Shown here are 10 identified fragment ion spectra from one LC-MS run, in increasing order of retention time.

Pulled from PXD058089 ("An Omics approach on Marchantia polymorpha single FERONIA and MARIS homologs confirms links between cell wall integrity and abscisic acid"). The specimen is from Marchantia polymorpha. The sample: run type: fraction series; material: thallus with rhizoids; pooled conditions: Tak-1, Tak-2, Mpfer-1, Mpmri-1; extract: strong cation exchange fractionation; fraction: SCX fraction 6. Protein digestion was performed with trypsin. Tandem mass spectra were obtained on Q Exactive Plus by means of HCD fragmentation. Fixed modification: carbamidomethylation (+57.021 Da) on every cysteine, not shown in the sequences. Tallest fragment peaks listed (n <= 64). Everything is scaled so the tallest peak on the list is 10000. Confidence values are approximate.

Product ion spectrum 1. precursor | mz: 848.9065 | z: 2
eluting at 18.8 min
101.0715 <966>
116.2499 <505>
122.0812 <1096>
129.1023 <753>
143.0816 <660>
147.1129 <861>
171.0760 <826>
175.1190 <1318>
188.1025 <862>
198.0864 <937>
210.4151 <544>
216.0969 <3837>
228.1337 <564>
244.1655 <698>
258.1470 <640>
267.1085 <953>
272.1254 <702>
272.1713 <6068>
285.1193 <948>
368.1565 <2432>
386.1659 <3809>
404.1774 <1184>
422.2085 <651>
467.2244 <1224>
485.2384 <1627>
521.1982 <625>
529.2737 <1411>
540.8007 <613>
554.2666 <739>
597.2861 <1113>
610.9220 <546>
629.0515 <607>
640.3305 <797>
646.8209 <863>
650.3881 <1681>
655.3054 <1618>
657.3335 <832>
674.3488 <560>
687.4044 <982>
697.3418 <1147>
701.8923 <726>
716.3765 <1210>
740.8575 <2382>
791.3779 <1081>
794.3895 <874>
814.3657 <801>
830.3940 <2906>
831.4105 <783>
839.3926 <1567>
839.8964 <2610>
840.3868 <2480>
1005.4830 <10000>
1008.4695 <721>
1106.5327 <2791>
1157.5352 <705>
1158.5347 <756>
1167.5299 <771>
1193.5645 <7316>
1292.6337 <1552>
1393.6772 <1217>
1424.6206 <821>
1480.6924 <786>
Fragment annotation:
mz,ion
175.1190,y1
272.1713,y2
529.2737,y4
657.3335,y5
794.3895,y6
1005.4830,y8
1106.5327,y9
1193.5645,y10
597.2861,y10(2+)
1292.6337,y11
646.8209,y11(2+)
1393.6772,y12
697.3418,y12(2+)
740.8575,y13(2+)
791.3779,y14(2+)
216.0969,b2
404.1774,b4
1167.5299,b11
198.0864,b2-18
285.1193,b3-18
386.1659,b4-18
485.2384,b5-18
188.1025,a2
839.3926,p-18(2+)
839.8964,p-17(2+)
101.0715,Q immonium
Best match: NTSTVSTPNHQQEPR isolated at M+1
Assignment confidence: almost certain
Formula: C68H110N24O27
Share of listed intensity explained: 63%
Observed mass: 1695.798 Da (M+1 peak)

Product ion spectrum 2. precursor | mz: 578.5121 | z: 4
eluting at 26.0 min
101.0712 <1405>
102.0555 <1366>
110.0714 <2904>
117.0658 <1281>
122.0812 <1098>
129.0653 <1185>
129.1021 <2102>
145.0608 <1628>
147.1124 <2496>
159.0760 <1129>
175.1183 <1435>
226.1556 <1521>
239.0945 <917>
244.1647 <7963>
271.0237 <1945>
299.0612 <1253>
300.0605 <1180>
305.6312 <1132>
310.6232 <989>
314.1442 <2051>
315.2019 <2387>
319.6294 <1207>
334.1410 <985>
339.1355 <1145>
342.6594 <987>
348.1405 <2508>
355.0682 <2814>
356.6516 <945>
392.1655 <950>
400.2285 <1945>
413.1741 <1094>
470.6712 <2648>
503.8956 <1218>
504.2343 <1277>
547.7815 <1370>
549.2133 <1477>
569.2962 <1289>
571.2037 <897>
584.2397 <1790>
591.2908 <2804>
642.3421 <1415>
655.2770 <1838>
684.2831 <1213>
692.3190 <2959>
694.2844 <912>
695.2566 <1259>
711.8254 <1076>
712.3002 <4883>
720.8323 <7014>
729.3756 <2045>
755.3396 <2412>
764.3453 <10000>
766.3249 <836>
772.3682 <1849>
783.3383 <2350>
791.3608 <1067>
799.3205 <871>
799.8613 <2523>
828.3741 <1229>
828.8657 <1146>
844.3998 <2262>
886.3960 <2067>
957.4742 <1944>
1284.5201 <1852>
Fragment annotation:
mz,ion
147.1124,y1
244.1647,y2
315.2019,y3
642.3421,y6
729.3756,y7
844.3998,y8
957.4742,y9
547.7815,y10(2+)
591.2908,y11(2+)
692.3190,y13(2+)
720.8323,y14(2+)
764.3453,y15(2+)
799.8613,y16(2+)
828.3741,y17(2+)
413.1741,b4
584.2397,b6
655.2770,b7
712.3002,b8
356.6516,b8(2+)
783.3383,b9
392.1655,b9(2+)
129.1021,y1-18
226.1556,y2-18
711.8254,y14-18(2+)
755.3396,y15-18(2+)
319.6294,b7-17(2+)
694.2844,b8-18
348.1405,b8-17(2+)
101.0712,internal AG-28
117.0658,internal SG-28
129.0653,internal AG
145.0608,internal SG
159.0760,internal TG
314.1442,internal NAGA
102.0555,E immonium
110.0714,H immonium
Best match: SSHTGNAGASGSDSHLDSPTEAPK isolated at M+1
Assignment confidence: almost certain
Formula: C92H144N30O40
Share of listed intensity explained: 69%
Observed mass: 2310.019 Da (M+1 peak)

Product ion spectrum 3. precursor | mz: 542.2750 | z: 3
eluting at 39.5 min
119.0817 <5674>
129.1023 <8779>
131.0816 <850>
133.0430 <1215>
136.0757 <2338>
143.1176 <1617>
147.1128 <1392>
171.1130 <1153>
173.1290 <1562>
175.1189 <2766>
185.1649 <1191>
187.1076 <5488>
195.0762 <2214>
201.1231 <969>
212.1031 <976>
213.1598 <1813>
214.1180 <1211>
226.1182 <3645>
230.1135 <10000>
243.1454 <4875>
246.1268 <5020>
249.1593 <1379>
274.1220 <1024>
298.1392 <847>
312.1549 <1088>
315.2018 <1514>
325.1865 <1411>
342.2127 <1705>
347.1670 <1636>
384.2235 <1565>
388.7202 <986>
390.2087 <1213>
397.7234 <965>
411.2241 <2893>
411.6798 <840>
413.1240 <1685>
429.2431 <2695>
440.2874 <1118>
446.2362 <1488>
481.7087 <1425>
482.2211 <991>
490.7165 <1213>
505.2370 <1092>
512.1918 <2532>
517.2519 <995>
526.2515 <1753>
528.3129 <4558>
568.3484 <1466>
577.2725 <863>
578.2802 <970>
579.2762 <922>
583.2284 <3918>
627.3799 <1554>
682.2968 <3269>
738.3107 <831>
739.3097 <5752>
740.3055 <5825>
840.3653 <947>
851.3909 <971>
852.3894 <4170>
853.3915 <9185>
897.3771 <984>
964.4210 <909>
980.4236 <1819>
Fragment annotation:
mz,ion
187.1076,y2
315.2018,y3
429.2431,y4
528.3129,y5
627.3799,y6
413.1240,b3
512.1918,b4
583.2284,b5
682.2968,b6
840.3653,b8
384.2235,y8-18(2+)
411.6798,b8-18(2+)
980.4236,b10-18
490.7165,b10-18(2+)
133.0430,a1
342.2127,internal VNK
Best match: CDHVAVGTGTVVNKPA
Assignment confidence: almost certain
Formula: C68H113N21O23S
Share of listed intensity explained: 24%
Observed mass: 1623.803 Da

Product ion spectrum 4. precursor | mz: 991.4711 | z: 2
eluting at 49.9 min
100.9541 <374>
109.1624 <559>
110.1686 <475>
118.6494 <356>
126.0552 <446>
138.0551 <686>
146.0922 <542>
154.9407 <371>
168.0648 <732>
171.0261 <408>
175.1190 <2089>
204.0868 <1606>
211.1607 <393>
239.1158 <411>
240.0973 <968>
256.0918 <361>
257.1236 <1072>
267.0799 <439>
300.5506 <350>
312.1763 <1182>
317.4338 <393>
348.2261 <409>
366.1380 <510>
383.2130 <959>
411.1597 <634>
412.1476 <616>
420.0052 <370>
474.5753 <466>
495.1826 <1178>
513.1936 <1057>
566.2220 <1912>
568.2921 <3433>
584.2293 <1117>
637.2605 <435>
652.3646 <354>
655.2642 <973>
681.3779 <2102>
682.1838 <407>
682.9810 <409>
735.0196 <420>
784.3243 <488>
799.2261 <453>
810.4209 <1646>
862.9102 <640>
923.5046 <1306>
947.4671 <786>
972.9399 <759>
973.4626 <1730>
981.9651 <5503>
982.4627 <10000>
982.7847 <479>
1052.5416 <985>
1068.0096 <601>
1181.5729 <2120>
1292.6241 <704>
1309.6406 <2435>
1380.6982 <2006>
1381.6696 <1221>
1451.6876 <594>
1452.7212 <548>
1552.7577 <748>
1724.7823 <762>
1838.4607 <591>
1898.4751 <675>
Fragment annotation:
mz,ion
175.1190,y1
312.1763,y2
383.2130,y3
568.2921,y5
681.3779,y6
810.4209,y7
923.5046,y8
1052.5416,y9
1181.5729,y10
1309.6406,y11
1380.6982,y12
1552.7577,y14
862.9102,y16(2+)
257.1236,b2
1292.6241,y11-17
239.1158,b2-18
240.0973,b2-17
411.1597,b4-18
412.1476,b4-17
513.1936,b5-17
584.2293,b6-17
655.2642,b7-17
981.9651,p-18(2+)
982.4627,p-17(2+)
Best match: QQGDTAAQEELEIGQAHR isolated at M+1
Assignment confidence: almost certain
Formula: C80H129N27O32
Share of listed intensity explained: 64%
Observed mass: 1980.928 Da (M+1 peak)

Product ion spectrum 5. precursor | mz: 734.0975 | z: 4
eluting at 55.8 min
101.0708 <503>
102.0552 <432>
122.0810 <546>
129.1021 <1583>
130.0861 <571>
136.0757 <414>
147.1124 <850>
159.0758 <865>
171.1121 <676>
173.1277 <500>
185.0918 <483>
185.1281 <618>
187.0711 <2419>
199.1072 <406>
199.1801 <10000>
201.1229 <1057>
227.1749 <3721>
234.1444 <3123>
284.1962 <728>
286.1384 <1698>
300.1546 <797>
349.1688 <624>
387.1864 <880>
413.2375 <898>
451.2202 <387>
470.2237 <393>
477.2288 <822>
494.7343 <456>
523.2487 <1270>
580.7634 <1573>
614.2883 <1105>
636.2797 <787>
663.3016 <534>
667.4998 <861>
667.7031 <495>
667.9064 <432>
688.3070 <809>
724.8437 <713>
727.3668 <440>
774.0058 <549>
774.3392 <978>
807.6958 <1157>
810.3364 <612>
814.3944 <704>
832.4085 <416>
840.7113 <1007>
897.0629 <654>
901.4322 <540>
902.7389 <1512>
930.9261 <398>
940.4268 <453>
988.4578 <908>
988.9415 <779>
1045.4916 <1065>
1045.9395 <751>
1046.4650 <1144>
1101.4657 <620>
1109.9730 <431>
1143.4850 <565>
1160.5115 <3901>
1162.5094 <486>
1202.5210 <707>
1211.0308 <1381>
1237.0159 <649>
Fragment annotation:
mz,ion
147.1124,y1
234.1444,y2
349.1688,y3
477.2288,y4
614.2883,y5
727.3668,y6
814.3944,y7
901.4322,y8
451.2202,y8(2+)
988.4578,y9
494.7343,y9(2+)
1045.4916,y10
523.2487,y10(2+)
1160.5115,y11
580.7634,y11(2+)
688.3070,y13(2+)
810.3364,y15(2+)
930.9261,y17(2+)
1045.9395,y19(2+)
1109.9730,y20(2+)
774.0058,y21(3+)
1211.0308,y22(2+)
807.6958,y22(3+)
840.7113,y23(3+)
902.7389,y25(3+)
940.4268,y26(3+)
227.1749,b2
284.1962,b3
413.2375,b4
129.1021,y1-18
130.0861,y1-17
1143.4850,y11-17
636.2797,y12-17(2+)
1101.4657,y20-17(2+)
1202.5210,y22-17(2+)
199.1801,a2
159.0758,internal GE-28
171.1121,internal LG
173.1277,internal VT-28
187.0711,internal GE
201.1229,internal VT
286.1384,internal GEV
300.1546,internal LGE
387.1864,internal GEVT
101.0708,Q immonium
102.0552,E immonium
774.3392,y21(3+)+i
Best match: LLGEVTTQDDKIDESQN[+0.9840]GSSSLHQDSK isolated at M+1
Assignment confidence: highly likely
Formula: C119H194N34O52
Share of listed intensity explained: 85%
Observed mass: 2932.361 Da (M+1 peak)

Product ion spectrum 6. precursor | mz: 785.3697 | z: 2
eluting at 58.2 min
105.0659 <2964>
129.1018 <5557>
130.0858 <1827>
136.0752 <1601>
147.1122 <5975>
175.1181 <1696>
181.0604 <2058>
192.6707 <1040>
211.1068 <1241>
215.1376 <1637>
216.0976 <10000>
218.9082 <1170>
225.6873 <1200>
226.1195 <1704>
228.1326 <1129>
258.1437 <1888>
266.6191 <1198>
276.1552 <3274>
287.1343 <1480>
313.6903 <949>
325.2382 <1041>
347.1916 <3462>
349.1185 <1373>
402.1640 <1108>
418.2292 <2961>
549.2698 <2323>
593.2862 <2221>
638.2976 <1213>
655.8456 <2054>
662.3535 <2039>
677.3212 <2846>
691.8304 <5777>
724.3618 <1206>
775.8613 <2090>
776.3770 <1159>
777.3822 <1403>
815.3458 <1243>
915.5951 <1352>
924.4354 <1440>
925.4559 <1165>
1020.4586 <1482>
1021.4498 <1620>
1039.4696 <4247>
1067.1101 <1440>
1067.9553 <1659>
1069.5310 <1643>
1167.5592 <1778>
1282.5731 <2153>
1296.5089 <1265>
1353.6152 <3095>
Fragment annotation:
mz,ion
147.1122,y1
276.1552,y2
347.1916,y3
418.2292,y4
549.2698,y5
662.3535,y6
777.3822,y7
924.4354,y8
1039.4696,y9
1167.5592,y10
1353.6152,y12
677.3212,y12(2+)
216.0976,b2
287.1343,b3
402.1640,b4
1020.4586,b9
129.1018,y1-18
130.0858,y1-17
258.1437,y2-18
1021.4498,y9-18
775.8613,p-18(2+)
Best match: SQADKDFDLMAAEK isolated at M+1
Assignment confidence: almost certain
Formula: C66H105N17O25S
Share of listed intensity explained: 57%
Observed mass: 1568.725 Da (M+1 peak)

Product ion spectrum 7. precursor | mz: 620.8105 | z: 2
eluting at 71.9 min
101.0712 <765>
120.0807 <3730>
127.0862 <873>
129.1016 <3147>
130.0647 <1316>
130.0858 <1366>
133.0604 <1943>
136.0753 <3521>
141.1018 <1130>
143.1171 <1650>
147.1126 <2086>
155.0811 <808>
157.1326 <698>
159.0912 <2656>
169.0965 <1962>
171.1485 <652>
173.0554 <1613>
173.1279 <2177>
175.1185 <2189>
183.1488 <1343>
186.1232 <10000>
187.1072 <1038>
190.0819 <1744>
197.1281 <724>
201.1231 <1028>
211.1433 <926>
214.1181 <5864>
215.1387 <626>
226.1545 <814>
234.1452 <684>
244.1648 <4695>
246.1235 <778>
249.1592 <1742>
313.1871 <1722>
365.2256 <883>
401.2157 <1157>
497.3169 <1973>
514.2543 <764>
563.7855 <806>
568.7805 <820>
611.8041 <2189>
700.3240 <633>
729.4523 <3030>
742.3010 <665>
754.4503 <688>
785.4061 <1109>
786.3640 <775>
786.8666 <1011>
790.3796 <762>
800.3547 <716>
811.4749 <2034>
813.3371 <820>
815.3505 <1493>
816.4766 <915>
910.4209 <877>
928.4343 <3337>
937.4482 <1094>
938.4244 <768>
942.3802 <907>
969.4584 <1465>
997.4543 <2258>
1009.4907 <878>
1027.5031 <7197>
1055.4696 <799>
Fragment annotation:
mz,ion
147.1126,y1
244.1648,y2
700.3240,y6
815.3505,y7
928.4343,y8
1027.5031,y9
514.2543,y9(2+)
563.7855,y10(2+)
214.1181,b2
313.1871,b3
997.4543,b9
129.1016,y1-18
130.0858,y1-17
226.1545,y2-18
910.4209,y8-18
1009.4907,y9-18
186.1232,a2
969.4584,a9
611.8041,p-18(2+)
120.0807,F immonium
Best match: NVVLDEFGTPK, carrying a sodium ion in place of a proton (+21.982 Da) at an undetermined site
Assignment confidence: highly likely
Observed mass: 1239.606 Da

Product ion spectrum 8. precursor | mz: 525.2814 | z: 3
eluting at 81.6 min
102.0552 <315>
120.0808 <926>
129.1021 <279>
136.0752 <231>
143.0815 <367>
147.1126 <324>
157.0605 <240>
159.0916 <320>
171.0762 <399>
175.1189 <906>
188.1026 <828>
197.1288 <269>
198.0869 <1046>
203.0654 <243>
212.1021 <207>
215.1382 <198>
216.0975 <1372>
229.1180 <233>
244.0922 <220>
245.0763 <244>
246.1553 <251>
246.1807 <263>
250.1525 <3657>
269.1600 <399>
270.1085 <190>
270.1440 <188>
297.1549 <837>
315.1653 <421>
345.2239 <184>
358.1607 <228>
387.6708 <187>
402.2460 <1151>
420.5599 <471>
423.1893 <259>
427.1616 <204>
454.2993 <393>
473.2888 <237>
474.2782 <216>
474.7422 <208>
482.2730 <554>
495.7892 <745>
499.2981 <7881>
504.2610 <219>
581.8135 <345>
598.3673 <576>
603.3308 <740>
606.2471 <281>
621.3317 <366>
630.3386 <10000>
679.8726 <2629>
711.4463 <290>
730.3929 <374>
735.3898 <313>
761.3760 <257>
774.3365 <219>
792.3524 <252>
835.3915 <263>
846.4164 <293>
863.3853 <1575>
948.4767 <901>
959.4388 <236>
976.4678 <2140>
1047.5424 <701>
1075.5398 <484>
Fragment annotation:
mz,ion
175.1189,y1
345.2239,y3
402.2460,y4
499.2981,y5
250.1525,y5(2+)
598.3673,y6
711.4463,y7
581.8135,y12(2+)
630.3386,y13(2+)
420.5599,y13(3+)
679.8726,y14(2+)
730.3929,y15(2+)
216.0975,b2
315.1653,b3
606.2471,b6
792.3524,b8
863.3853,b9
976.4678,b10
1075.5398,b11
482.2730,y5-17
621.3317,y13-18(2+)
198.0869,b2-18
297.1549,b3-18
774.3365,b8-18
959.4388,b10-17
188.1026,a2
835.3915,a9
948.4767,a10
1047.5424,a11
197.1288,internal VP
212.1021,internal PGG
Best match: NTVPGDVSALVPGGIR with a sodium ion in place of a proton (+21.982 Da); the site is not settled
Assignment confidence: highly likely
Observed mass: 1572.822 Da

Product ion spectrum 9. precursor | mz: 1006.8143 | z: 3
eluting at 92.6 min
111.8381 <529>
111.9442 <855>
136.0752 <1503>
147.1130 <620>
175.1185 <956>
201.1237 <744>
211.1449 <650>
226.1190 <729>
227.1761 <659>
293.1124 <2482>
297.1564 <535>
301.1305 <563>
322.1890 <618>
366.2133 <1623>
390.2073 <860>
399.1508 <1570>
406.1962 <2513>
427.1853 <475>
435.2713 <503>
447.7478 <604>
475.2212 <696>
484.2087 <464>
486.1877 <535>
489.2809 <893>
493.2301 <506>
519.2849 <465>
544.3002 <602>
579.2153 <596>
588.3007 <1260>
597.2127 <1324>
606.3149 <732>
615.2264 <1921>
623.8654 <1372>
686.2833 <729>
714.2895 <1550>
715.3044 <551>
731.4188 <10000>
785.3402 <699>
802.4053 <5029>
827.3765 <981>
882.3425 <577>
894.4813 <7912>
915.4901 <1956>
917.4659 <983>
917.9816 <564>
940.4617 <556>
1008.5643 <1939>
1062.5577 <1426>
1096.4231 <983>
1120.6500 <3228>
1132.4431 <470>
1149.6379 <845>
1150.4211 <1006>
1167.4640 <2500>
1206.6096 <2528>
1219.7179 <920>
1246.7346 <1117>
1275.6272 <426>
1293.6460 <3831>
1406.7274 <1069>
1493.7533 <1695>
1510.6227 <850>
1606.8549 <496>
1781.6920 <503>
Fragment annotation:
mz,ion
175.1185,y1
322.1890,y2
435.2713,y3
731.4188,y6
366.2133,y6(2+)
894.4813,y7
447.7478,y7(2+)
1120.6500,y9
1219.7179,y10
301.1305,b2
579.2153,b4
1096.4231,b10
1167.4640,b11
489.2809,y4-17
297.1564,internal PQA
136.0752,Y immonium
Best match: WNYDGSSTGQAQGDDSEVILYPQAIFR isolated at M+1
Assignment confidence: highly likely
Formula: C133H193N35O46
Share of listed intensity explained: 38%
Observed mass: 3017.421 Da (M+1 peak)

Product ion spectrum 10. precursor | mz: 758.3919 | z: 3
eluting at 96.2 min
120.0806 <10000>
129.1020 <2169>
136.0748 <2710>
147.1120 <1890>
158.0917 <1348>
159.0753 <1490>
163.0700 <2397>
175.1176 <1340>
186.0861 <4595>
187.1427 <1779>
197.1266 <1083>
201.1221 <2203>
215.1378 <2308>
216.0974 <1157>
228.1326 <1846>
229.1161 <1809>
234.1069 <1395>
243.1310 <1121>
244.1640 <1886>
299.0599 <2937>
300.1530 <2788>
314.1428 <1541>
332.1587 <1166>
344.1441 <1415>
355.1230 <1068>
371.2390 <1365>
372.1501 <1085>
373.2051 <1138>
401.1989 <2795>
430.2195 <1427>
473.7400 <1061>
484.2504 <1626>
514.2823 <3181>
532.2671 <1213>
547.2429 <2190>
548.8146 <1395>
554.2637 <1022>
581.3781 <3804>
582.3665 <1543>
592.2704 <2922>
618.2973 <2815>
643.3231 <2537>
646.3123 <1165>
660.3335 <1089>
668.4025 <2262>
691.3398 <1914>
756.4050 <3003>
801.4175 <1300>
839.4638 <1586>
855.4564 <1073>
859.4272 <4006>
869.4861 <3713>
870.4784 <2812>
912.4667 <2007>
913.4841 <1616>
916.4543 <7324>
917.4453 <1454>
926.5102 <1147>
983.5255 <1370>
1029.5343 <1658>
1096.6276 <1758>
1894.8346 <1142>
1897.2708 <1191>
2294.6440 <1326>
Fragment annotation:
mz,ion
147.1120,y1
592.2704,y5
691.3398,y6
859.4272,y8
430.2195,y8(2+)
916.4543,y9
1029.5343,y10
801.4175,y15(2+)
186.0861,b2
372.1501,b4
129.1020,y1-18
355.1230,b4-17
158.0917,a2
228.1326,internal AVG
332.1587,internal SPF
120.0806,F immonium
Best match: ANADVLSPFLNTLGPAVGDCLK isolated at M+1
Assignment confidence: highly likely
Formula: C100H162N26O32S
Share of listed intensity explained: 34%
Observed mass: 2272.154 Da (M+1 peak)